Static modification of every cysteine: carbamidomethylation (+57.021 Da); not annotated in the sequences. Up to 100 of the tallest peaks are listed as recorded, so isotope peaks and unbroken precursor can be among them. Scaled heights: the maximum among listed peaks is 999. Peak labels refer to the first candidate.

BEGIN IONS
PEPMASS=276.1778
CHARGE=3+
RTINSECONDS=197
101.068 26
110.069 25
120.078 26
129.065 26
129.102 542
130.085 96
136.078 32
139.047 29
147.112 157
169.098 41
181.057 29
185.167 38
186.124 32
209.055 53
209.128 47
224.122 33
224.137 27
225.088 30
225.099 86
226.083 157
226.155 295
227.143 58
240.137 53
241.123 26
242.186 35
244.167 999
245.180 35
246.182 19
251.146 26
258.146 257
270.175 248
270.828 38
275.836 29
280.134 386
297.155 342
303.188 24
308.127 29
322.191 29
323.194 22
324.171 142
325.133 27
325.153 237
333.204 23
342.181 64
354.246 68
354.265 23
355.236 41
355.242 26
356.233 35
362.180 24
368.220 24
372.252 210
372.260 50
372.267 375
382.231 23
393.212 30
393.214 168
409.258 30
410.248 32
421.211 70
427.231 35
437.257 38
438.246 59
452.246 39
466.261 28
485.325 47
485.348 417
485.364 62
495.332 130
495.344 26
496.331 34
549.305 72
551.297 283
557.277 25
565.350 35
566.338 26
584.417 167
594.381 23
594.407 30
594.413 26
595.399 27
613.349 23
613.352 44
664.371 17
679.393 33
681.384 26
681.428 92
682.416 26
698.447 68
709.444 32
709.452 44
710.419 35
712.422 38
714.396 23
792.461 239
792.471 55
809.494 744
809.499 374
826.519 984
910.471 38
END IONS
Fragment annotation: y1+ = 147.112, y2+ = 244.167, y3+ = 372.260, y4+ = 485.348, y5+ = 584.417, y6+ = 698.447, b3+ = 342.181, y1-H2O+ = 129.102, y1-NH3+ = 130.085, y2-H2O+ = 226.155, y2-NH3+ = 227.143, y3-NH3+ = 355.236, y6-NH3+ = 681.428, b2-H2O+ = 225.099, b2-NH3+ = 226.083, b3-H2O+ = 324.171, b3-NH3+ = 325.153, b4-H2O+ = 437.257, b5-H2O+ = 565.350, b5-NH3+ = 566.338, precursor-H2O+++ = 270.175, precursor+ = 826.519
Suggested sequence: QNVLKPK (0.99)
Modifications: none | Molecular formula: C37H67N11O10 | Calculated mass: 825.5072 Da | Mass error: +5.2 ppm | Bond coverage: 6 of 6 | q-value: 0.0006

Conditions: The analysed material came from Strongyloides stercoralis. Experimental condition: material: infective third-stage larvae (iL3); time: 3 days agar plate culture; extract: RapiGest SF in TEAB lysate, tryptic digest. Proteolysis: trypsin. For these measurements the instrument was TripleTOF 5600.